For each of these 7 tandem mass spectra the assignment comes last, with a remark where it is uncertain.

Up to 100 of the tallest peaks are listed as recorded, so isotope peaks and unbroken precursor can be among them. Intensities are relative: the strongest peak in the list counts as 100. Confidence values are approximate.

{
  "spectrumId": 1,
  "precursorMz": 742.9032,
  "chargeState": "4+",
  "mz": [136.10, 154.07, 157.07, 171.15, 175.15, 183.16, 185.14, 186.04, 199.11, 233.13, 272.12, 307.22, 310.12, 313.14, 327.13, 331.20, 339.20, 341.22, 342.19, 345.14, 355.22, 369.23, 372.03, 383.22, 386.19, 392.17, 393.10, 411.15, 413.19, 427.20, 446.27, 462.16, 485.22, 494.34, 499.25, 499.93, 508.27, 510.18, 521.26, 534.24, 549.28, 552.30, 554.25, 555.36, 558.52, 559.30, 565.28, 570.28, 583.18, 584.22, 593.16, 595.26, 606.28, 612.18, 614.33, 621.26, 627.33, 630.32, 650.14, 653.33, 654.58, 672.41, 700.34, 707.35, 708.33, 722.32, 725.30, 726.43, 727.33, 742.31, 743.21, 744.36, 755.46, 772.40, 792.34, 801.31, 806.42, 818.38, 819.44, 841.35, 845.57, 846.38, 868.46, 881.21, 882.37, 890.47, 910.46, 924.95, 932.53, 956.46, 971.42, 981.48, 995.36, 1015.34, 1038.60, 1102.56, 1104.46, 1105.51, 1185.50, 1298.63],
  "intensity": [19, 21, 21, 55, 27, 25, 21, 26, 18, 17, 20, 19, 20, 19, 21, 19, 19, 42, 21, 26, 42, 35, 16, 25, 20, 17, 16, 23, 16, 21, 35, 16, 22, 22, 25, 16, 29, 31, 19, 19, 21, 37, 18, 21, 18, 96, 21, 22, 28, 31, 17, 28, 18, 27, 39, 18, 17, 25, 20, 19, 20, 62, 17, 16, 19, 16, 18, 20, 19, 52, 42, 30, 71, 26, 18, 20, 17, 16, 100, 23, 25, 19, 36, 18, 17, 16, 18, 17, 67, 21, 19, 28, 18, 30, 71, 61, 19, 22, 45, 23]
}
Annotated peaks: 175.15 [y1] | 272.12 [y2] | 499.25 [y4] | 614.33 [y5] | 841.35 [y7] | 956.46 [y8] | 552.30 [y9^2+] | 555.36 [b5] | 157.07 [y1-18] | 310.12 [b3-18] | 707.35 [b7-18] | 199.11 [a2]
Top candidate: IITNLGIISAASQPIVLC(cam)FDNLDNIPR picked at isotope +1
Certainty: medium, 75%
Also possible: IITNLGIISAASQ(deam)PIVLC(cam)FDNLDNIPR (very low, 10%)
The extra dalton could be deamidation or an isotope peak.

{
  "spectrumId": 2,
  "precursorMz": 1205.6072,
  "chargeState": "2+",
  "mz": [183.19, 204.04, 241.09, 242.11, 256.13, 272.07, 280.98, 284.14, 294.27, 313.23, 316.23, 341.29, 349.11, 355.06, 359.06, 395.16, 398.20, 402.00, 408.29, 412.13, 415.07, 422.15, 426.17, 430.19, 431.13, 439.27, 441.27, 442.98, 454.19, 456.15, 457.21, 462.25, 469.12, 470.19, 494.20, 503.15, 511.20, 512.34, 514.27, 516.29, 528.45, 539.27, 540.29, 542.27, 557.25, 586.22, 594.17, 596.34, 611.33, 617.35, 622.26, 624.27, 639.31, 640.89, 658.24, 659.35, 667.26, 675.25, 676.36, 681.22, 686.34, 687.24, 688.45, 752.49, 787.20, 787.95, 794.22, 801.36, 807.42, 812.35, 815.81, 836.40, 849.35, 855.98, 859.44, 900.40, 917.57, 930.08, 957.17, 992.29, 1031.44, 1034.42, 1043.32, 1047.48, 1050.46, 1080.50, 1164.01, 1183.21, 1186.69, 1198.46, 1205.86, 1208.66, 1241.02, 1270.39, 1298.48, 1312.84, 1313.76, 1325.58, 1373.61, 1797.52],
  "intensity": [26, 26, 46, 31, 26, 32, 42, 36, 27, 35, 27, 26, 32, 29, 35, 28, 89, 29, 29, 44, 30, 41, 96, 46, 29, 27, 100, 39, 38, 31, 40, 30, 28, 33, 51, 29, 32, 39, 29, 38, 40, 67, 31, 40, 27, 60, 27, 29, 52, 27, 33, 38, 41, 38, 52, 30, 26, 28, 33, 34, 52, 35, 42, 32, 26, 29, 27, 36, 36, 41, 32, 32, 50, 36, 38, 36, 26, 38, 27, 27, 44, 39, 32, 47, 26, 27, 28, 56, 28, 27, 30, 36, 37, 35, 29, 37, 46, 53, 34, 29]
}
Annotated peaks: 294.27 [y2] | 441.27 [y3] | 512.34 [y4] | 611.33 [y5] | 812.35 [y7] | 1298.48 [y12] | 313.23 [b3] | 639.31 [b7] | 1312.84 [b13] | 494.20 [y4-18] | 1080.50 [y10-18] | 183.19 [b2-17] | 622.26 [b7-17]
Top candidate: QALPN(deam)GGVIFNSLNGDSNVAFFK
Certainty: fairly high, 85%
Molecular formula: C109H164N28O34
Mass error: +1.4 ppm
Bonds covered: 9 of 22

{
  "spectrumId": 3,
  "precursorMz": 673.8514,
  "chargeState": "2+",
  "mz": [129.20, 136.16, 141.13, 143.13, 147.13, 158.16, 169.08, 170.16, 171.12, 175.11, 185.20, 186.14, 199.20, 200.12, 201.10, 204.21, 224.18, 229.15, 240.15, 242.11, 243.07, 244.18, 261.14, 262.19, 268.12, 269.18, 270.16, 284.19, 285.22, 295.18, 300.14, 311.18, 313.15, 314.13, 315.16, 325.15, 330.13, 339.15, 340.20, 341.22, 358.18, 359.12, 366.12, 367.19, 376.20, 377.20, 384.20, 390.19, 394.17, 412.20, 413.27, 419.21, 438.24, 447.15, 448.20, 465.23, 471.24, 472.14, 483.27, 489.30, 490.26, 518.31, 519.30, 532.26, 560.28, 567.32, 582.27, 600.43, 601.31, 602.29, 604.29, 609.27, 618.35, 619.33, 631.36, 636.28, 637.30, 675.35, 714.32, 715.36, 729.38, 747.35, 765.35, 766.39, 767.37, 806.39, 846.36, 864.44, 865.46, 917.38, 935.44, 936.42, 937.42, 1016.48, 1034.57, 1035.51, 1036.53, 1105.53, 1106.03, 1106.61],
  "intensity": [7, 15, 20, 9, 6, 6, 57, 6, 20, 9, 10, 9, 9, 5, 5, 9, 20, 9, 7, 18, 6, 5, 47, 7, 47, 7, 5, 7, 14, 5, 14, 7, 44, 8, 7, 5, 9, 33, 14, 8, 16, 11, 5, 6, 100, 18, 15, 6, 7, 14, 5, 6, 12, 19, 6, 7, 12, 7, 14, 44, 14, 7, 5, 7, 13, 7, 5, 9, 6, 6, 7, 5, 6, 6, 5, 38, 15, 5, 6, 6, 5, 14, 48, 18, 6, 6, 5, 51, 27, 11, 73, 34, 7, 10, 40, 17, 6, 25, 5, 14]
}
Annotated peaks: 147.13 [y1] | 204.21 [y2] | 261.14 [y3] | 376.20 [y4] | 489.30 [y5] | 636.28 [y6] | 765.35 [y7] | 864.44 [y8] | 935.44 [y9] | 1034.57 [y10] | 1105.53 [y11] | 242.11 [b3] | 313.15 [b4] | 412.20 [b5] | 483.27 [b6] | 582.27 [b7] | 358.18 [y4-18] | 471.24 [y5-18] | 618.35 [y6-18] | 747.35 [y7-18] | 846.36 [y8-18] | 224.18 [b3-18] | 295.18 [b4-18] | 394.17 [b5-18] | 465.23 [b6-18] | 285.22 [a4] | 384.20 [a5] | 377.20 [y4 13C] | 413.27 [b5 13C] | 490.26 [y5 13C] | 637.30 [y6 13C] | 766.39 [y7 13C] | 865.46 [y8 13C] | 936.42 [y9 13C] | 1035.51 [y10 13C]
Top candidate: GSPAVAVEFLN(deam)GGK
Certainty: high, 99%
Molecular formula: C60H95N15O20
Mass error: +0.3 ppm
Bonds covered: 11 of 13

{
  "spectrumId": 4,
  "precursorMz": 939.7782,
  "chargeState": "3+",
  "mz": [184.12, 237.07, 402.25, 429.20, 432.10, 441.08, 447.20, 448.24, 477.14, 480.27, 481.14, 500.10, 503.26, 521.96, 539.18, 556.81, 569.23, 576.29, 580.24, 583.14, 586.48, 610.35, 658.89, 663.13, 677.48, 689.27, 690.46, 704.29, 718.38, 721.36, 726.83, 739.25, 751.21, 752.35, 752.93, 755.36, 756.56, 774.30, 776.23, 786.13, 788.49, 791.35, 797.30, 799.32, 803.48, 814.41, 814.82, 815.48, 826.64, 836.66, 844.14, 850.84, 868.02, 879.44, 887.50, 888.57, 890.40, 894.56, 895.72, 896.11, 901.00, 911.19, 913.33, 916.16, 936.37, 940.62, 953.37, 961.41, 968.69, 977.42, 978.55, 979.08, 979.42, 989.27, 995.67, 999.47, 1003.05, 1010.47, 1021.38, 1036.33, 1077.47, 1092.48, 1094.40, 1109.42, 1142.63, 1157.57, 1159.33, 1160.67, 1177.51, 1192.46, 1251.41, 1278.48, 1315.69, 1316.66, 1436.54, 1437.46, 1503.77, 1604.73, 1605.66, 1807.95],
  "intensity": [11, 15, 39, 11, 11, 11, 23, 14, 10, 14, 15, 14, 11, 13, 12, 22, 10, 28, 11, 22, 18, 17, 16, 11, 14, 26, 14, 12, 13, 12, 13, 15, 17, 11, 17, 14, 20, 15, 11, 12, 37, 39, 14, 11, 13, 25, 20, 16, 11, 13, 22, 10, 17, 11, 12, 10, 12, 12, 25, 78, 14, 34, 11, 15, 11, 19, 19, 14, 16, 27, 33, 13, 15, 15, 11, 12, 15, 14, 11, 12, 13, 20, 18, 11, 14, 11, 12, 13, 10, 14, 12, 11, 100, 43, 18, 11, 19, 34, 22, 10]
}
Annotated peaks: 402.25 [y3] | 814.41 [y7] | 977.42 [y8] | 1092.48 [y9] | 1278.48 [y11] | 1436.54 [y13] | 1604.73 [y15] | 895.72 [y17^2+] | 913.33 [b9] | 799.32 [b17^2+] | 1094.40 [b22^2+] | 583.14 [b6-17] | 1437.46 [y13 13C] | 1605.66 [y15 13C]
Top candidate: TPNN(deam)GDTVLDGKPAGTGEDYPSIDQVR
Certainty: low, 60%
Also possible: TPN(deam)NGDTVLDGKPAGTGEDYPSIDQVR (very low, 10%)
The fragments leave the site open.

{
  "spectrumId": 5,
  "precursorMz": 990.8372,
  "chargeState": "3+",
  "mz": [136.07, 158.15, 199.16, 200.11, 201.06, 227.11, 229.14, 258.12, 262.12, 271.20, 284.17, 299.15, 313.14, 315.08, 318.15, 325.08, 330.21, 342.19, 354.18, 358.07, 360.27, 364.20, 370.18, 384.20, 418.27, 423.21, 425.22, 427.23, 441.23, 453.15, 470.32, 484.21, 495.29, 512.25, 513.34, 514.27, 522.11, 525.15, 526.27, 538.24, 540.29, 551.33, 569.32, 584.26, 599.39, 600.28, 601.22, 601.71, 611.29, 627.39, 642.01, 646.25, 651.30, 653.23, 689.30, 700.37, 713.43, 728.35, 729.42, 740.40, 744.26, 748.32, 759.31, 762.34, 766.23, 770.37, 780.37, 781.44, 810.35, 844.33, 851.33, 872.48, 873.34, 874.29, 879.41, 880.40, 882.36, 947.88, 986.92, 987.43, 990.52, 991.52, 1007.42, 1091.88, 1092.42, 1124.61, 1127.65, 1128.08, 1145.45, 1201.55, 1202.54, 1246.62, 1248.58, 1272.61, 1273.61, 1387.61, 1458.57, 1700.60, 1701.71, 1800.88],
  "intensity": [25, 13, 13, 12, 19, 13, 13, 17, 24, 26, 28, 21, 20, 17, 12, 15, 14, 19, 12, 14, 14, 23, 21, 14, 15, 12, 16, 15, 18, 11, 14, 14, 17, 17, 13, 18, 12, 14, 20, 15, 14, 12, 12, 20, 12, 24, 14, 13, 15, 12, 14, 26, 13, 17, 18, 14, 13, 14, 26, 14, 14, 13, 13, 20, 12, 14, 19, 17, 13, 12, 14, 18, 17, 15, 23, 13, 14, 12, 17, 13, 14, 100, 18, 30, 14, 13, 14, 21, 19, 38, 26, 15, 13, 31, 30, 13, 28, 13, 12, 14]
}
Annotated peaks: 262.12 [y2] | 538.24 [y4] | 651.30 [y5] | 780.37 [y6] | 879.41 [y7] | 1007.42 [y8] | 1201.55 [y10] | 1272.61 [y11] | 1387.61 [y12] | 1458.57 [y13] | 986.92 [y18^2+] | 284.17 [b3] | 540.29 [b7] | 700.37 [b16^2+] | 880.40 [y7 13C] | 1202.54 [y10 13C] | 1273.61 [y11 13C]
Top candidate: VAIAGAGLAGM(ox)ATAVELADAGHQVEIFESR
Certainty: high, 99%
Molecular formula: C128H208N36O43S
Mass error: -0.6 ppm
Bonds covered: 14 of 29

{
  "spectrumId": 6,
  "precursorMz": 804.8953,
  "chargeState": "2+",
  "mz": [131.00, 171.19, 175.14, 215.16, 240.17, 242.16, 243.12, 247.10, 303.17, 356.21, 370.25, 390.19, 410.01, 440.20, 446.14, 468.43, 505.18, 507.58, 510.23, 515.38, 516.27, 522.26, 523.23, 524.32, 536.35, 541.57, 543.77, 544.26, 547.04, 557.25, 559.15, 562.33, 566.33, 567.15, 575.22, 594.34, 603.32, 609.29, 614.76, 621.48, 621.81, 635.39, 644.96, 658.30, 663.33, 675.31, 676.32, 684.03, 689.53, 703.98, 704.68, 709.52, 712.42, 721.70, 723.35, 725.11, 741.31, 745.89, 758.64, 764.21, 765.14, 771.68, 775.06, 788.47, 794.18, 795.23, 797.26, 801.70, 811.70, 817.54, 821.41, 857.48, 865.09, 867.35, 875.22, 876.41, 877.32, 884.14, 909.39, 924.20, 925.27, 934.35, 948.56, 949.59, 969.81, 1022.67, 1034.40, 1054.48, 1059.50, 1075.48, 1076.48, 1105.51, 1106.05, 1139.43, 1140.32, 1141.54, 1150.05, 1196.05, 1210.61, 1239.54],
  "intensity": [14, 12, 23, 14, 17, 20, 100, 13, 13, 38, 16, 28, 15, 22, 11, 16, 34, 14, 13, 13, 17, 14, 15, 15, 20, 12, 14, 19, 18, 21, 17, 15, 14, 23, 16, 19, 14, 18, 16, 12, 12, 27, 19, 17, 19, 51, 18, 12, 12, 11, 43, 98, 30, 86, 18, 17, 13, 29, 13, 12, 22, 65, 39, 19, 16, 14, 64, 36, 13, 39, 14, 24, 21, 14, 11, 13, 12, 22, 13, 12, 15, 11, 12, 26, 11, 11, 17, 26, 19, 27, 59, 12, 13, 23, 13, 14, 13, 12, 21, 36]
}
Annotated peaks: 175.14 [y1] | 390.19 [y4] | 505.18 [y5] | 675.31 [y7] | 788.47 [y8] | 948.56 [y9] | 1076.48 [y10] | 1239.54 [y11] | 242.16 [b2] | 370.25 [b3] | 821.41 [b6] | 934.35 [b7] | 658.30 [y7-17] | 1059.50 [y10-17] | 516.27 [b4-17] | 676.32 [y7 13C]
Top candidate: LQQYQC(cam)LGLN(deam)GASR
Certainty: high, 98%
Molecular formula: C67H109N21O23S
Mass error: +2.1 ppm
Bonds covered: 9 of 13

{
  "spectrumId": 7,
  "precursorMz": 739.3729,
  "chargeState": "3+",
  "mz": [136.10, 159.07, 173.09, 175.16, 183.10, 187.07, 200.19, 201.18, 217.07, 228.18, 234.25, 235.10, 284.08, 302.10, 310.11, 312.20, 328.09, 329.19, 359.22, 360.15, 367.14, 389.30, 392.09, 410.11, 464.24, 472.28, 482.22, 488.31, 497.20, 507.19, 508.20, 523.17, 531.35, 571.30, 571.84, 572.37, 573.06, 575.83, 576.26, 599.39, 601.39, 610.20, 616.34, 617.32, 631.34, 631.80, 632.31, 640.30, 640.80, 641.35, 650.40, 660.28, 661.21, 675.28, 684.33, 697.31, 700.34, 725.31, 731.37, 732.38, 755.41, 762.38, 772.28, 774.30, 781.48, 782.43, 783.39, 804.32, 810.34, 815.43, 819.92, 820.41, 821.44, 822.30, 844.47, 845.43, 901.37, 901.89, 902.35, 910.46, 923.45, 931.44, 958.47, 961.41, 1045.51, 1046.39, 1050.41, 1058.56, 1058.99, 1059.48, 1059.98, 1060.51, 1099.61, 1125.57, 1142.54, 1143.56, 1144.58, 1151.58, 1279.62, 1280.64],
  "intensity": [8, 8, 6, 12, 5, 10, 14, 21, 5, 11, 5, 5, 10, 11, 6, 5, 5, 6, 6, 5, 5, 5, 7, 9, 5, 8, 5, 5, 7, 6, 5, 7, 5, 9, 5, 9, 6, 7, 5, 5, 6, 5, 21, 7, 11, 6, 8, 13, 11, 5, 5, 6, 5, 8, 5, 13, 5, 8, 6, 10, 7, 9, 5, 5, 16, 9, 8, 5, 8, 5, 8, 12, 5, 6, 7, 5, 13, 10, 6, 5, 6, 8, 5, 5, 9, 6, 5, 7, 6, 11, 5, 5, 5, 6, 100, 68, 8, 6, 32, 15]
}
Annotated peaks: 175.16 [y1] | 389.30 [y3] | 616.34 [y5] | 731.37 [y6] | 844.47 [y7] | 931.44 [y8] | 1045.51 [y9] | 1142.54 [y10] | 571.84 [y10^2+] | 1279.62 [y11] | 640.30 [y11^2+] | 697.31 [y12^2+] | 762.38 [y13^2+] | 820.41 [y14^2+] | 901.37 [y15^2+] | 1059.48 [y18^2+] | 187.07 [b2] | 302.10 [b3] | 631.34 [y11-18^2+] | 284.08 [b3-18] | 675.28 [b6-18] | 159.07 [a2] | 136.10 [immonium Y] | 617.32 [y5 13C] | 1046.39 [y9 13C] | 1143.56 [y10 13C] | 1280.64 [y11 13C]
Top candidate: VSDLYDMIHPNSLN(deam)NLTIR
Certainty: fairly high, 90%
Also possible: VSDLYDMIHPNSLNN(deam)LTIR (very low, 5%)
The fragments leave the site open.
Molecular formula: C96H154N26O32S
Mass error: +1.2 ppm
Bonds covered: 16 of 18

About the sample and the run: Material from Trichodesmium erythraeum IMS101 was analysed. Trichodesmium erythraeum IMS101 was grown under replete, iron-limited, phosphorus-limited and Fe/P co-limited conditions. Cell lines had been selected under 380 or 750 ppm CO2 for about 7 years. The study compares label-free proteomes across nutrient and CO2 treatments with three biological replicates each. Sample details: strain: IMS101. Protease for the digest: trypsin. Note that the instrument was Orbitrap Fusion. Fragment m/z values are accurate only to about 0.5.